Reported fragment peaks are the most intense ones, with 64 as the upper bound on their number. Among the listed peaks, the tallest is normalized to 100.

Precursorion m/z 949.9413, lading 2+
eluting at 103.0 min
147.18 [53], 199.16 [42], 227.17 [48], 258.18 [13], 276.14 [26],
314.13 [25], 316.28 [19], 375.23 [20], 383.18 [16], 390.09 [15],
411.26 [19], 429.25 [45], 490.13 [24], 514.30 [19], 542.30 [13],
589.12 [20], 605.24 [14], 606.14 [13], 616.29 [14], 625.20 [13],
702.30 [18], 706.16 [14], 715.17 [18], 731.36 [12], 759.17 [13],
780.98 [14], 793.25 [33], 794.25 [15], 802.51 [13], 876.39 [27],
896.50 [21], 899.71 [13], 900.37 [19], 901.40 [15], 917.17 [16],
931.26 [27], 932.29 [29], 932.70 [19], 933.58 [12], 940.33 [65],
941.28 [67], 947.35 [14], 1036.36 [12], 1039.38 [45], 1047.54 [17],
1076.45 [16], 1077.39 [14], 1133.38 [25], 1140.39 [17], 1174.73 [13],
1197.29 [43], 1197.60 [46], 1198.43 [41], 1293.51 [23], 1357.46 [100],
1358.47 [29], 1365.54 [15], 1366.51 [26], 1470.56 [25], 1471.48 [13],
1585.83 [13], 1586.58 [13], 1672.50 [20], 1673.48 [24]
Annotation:
147.18,y1
276.14,y2
375.23,y3
490.13,y4
605.24,y5
706.16,y6
793.25,y7
940.33,y8
1039.38,y9
1140.39,y10
1197.60,y11
1357.46,y12
1470.56,y13
1585.83,y14
1672.50,y15
227.17,b2
314.13,b3
429.25,b4
542.30,b5
702.30,b6
759.17,b7
411.26,b4-H2O
199.16,a2
514.30,a5
731.36,a7
941.28,prec-H2O++
794.25,y7 isotope
1198.43,y11 isotope
1358.47,y12 isotope
1471.48,y13 isotope
1673.48,y15 isotope
Proposed peptide: LLSDLC[+57.0215]GTVM[+15.9949]STN[+0.9840]DVEK
Match confidence: 0.98
Mods: carbamidomethylation on C6, oxidation on M10 and deamidation on N13; Calculated mass: 1897.8649 Da; Intensity explained: 62%; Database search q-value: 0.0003; Protein: Programmed cell death protein 4 (Pdcd4, Q61823); Precursor neutral mass: 1897.868 Da

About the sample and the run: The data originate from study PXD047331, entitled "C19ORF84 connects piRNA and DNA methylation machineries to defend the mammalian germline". Sample origin: Mus musculus. Protein cleavage by trypsin. Data were collected with HCD fragmentation on Orbitrap Fusion Lumos. Fragment tolerance: 0.5 m/z.